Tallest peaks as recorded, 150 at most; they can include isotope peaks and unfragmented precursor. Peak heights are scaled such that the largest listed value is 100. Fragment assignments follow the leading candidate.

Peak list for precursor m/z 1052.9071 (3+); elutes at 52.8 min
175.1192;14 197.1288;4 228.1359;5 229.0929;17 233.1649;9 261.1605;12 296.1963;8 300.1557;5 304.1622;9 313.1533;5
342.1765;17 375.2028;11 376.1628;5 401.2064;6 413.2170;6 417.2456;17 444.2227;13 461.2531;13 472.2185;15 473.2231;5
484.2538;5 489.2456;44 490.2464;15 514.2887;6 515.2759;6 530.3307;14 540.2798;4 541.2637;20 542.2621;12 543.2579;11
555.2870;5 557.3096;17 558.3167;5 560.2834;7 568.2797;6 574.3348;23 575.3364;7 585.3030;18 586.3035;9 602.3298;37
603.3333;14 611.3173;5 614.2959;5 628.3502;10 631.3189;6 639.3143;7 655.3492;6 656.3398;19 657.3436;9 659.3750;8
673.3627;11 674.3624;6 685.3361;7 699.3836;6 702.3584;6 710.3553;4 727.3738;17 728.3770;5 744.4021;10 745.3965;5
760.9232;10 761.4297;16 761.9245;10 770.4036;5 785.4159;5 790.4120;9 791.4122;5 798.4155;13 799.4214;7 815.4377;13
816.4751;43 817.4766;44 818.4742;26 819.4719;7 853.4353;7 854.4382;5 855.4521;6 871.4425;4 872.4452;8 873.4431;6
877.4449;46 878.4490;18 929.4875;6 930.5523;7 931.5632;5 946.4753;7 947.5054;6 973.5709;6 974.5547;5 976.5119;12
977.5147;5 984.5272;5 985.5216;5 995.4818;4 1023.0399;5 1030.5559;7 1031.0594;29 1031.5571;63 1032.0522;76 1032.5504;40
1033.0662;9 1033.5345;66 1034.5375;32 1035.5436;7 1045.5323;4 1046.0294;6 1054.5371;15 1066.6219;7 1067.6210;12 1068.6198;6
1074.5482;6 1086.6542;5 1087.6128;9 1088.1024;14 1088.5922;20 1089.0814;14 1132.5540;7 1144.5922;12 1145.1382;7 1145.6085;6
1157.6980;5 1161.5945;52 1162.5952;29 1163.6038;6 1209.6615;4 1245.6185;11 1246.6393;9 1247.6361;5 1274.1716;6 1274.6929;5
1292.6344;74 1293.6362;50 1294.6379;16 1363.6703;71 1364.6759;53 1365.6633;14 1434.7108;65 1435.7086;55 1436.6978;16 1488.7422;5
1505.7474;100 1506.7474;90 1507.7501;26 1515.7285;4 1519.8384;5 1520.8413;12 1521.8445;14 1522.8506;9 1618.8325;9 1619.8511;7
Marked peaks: y1 175.1192, b2-H2O 197.1288, b3-H2O 296.1963, b5 514.2887, y7 816.4751, y7 isotope 817.4766, y7 2nd isotope 818.4742, y7 3rd isotope 819.4719, b8-H2O 853.4353, b8-H2O isotope 854.4382, b8 871.4425, b9 984.5272, y19++ 1030.5559, y9 1066.6219, y13 1519.8384
Top candidate: ITVAEVEELLPAGSLDPNEIHIPGIFVQR
ID confidence: 90%
Runners-up: none found
PTMs: none; Theoretical neutral mass: 3155.6867 Da; Error: +4.1 ppm; Backbone bonds with an ion: 8 of 28; Source protein: 3-oxoacid CoA-transferase, A subunit (Celly_1412, F0RHX5); Species: Cellulophaga lytica; Precursor neutral mass: 3155.699 Da; Order not shown by the fragments: I1-E5, V6-E8, P11-D16, P17-I20, H21-I22, P23-Q28

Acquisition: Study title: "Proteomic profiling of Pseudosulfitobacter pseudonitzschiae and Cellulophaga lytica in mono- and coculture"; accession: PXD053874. Organisms in this study: Cellulophaga lytica and Pseudosulfitobacter pseudonitzschiae. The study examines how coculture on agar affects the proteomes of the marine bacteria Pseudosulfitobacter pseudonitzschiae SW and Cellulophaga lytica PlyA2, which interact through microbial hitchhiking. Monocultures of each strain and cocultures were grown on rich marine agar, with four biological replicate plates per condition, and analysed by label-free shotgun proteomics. Sample details: material: cells from agar colonies; medium: RMAR agar (1.2% agar). Proteolysis: trypsin. Instrument and fragmentation method: Orbitrap Exploris 480, HCD.